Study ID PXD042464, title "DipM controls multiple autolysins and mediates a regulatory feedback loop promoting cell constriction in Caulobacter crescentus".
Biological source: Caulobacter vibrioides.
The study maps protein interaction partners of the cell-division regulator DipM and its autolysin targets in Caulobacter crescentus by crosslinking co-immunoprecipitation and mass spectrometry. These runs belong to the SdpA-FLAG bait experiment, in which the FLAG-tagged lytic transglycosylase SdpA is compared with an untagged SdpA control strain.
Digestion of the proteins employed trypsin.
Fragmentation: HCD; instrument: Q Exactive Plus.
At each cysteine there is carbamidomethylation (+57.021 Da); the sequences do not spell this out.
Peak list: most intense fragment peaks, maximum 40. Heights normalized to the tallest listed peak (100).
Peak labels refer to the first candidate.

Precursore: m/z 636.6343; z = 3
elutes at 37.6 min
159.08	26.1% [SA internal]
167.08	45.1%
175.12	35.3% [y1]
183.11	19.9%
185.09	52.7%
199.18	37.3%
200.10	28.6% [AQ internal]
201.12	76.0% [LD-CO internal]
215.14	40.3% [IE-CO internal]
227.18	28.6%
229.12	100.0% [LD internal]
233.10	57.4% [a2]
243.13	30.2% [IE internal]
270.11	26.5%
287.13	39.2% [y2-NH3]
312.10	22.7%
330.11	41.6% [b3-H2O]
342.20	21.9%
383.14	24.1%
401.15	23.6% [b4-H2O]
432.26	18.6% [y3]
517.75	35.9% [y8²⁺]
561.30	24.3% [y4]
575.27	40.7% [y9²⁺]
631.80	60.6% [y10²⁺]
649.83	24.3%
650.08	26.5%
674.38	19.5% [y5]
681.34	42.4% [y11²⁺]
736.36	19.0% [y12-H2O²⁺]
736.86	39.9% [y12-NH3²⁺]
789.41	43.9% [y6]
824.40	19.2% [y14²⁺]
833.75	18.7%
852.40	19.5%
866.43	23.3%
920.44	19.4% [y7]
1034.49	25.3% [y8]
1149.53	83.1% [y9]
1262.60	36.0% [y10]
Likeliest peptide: EMSAQVLDNMDIEKER
Reliability: very high, 99%
Chemical formula: C77H130N22O30S2 | Monoisotopic mass: 1906.8765 Da | Precursor mass error: +2.4 ppm | Intensity explained: 72% | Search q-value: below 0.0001 | Protein match: Elongation factor 4 (lepA, B8H2Z7) | Location: 40-55 | Residues whose order the peaks leave open: E1-M2, S3-Q5, K14-E15